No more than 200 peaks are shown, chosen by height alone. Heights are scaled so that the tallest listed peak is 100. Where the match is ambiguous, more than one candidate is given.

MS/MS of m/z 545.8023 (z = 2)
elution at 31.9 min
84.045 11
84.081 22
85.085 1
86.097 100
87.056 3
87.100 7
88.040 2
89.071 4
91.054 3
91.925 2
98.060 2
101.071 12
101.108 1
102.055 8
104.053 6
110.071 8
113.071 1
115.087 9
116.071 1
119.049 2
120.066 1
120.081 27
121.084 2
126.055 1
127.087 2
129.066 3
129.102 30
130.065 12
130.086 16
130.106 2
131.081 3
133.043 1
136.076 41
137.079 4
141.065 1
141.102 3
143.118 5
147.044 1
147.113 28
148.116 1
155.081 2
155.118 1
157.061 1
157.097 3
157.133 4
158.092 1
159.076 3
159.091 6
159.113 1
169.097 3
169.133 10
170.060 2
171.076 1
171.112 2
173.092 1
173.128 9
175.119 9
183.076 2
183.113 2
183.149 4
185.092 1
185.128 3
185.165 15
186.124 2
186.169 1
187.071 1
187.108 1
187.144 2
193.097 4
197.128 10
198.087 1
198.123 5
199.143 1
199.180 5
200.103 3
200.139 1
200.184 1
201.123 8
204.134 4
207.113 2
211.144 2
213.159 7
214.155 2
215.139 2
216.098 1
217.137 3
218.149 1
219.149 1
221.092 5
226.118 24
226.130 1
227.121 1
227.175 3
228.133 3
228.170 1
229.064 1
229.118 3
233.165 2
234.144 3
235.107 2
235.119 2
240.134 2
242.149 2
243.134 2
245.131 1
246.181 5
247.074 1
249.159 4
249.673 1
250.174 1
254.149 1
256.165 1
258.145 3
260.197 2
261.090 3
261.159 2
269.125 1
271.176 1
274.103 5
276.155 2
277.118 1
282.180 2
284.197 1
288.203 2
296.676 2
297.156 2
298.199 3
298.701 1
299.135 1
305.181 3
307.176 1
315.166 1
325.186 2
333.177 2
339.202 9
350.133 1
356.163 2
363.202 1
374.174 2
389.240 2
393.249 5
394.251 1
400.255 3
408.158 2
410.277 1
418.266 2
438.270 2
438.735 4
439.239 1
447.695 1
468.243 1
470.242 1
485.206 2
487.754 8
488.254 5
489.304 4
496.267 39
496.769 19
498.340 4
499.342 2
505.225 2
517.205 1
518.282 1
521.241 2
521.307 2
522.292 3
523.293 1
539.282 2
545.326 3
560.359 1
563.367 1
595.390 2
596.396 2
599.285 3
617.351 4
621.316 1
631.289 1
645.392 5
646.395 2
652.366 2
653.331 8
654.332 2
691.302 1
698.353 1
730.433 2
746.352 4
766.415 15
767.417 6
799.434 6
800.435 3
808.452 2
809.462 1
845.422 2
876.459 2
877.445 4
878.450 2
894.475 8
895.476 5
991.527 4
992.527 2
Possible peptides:
1) VPQLMEFVK, 0.99
Modified residues: none | Calculated mass: 1089.5893 Da | Bonds covered: 8 of 8 | Precursor neutral mass: 1089.590 Da | Order taken from the database: none
Ions assigned: 86.097 immonium L/I; 496.267 y8 2+; 129.102 y1-H2O; 147.113 y1; 120.081 immonium F; 226.118 internal PQ; 84.081 immonium K-NH3; 496.769 y8 2+ 13C; 130.086 y1-NH3; 766.415 y6; 101.071 immonium Q; 84.045 immonium E-H2O; 169.133 a2; 197.128 b2; 339.202 internal PQL; 894.475 y7; 653.331 y5; 102.055 immonium E; 487.754 y8-NH3 2+; 87.100 immonium L/I 13C; 767.417 y6 13C; 104.053 immonium M; 246.181 y2; 198.123 internal PQ-CO; 895.476 y7 13C; 488.254 y8-NH3 2+ 13C; 393.249 y3; 877.445 y7-NH3; 746.352 internal PQLMEF; 438.735 y7-H2O 2+; 991.527 y8; 599.285 internal PQLME; 217.137 internal LM-CO; 261.090 internal ME; 522.292 y4; 408.158 internal MEF; 214.155 internal QL-CO; 992.527 y8 13C; 654.332 y5 13C; 876.459 y7-H2O; 242.149 internal QL; 878.450 y7-NH3 13C; 121.084 immonium F 13C; 356.163 internal LME-H2O; 374.174 internal LME; 325.186 b3; 438.270 b4; 845.422 b7; 130.106 y1-H2O 13C; 521.241 internal LMEF; 101.108 immonium K; 698.353 b6; 148.116 y1 13C; 470.242 internal PQLM; 227.121 internal PQ 13C; 228.170 y2-H2O; 245.131 internal LM; 277.118 internal EF; 394.251 y3 13C; 410.277 a4; 523.293 y4 13C; 439.239 y7-H2O 2+ 13C; 307.176 b3-H2O; 85.085 immonium K-NH3 13C

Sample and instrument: Recorded for this sample: organism: SEM1b microbial consortium (Ruminiclostridium thermocellum, Coprothermobacter proteolyticus, Methanothermobacter thermautotrophicus and others); material: cells from culture; medium: spruce cellulose medium; time: 13 h. Enzymatic digestion was performed using trypsin. Data were collected with HCD fragmentation on Q Exactive.